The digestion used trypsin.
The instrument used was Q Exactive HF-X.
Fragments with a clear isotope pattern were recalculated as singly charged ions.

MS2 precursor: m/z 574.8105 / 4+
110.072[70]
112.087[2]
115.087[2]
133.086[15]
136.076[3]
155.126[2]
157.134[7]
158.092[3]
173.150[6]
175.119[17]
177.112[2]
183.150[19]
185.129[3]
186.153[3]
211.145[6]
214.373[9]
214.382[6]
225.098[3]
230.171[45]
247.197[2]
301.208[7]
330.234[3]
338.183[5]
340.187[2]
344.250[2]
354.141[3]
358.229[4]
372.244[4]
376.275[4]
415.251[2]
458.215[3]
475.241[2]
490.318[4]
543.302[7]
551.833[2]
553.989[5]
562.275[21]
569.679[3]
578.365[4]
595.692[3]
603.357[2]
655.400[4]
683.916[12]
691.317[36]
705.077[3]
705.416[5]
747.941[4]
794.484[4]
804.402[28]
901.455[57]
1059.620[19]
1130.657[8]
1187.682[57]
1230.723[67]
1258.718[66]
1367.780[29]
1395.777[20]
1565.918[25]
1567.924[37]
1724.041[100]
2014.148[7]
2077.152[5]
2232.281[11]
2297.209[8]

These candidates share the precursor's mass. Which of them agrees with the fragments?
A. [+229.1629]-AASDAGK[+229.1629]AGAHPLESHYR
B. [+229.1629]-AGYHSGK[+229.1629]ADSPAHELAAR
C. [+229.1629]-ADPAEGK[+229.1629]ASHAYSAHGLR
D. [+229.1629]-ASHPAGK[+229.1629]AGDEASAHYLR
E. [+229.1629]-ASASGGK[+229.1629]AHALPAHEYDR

A
The b and y ions that match come to 14 for A, 4 for B, 2 for C, 2 for D and 3 for E.

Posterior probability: 99%
Marked peaks:
| m/z | ion |
|---|---|
| 175.119 | y1 |
| 338.183 | y2 |
| 475.241 | y3 |
| 562.275 | y4 |
| 691.317 | y5 |
| 804.402 | y6 |
| 901.455 | y7 |
| 301.208 | b1 |
| 372.244 | b2 |
| 1059.620 | b7 |
| 1130.657 | b8 |
| 1187.682 | b9 |
| 1258.718 | b10 |
| 1395.777 | b11 |
| 158.092 | y1-NH3 |
| 458.215 | y3-NH3 |
| 344.250 | a2 |
| 1230.723 | a10 |
| 1367.780 | a11 |
| 183.150 | PL-CO internal |
| 211.145 | PL internal |
| 225.098 | SH internal |
| 340.187 | PLE internal |
| 354.141 | ESH internal |
| 110.072 | immonium H |
| 112.087 | immonium R-NH3 |
| 136.076 | immonium Y |
| 230.171 | whole tag |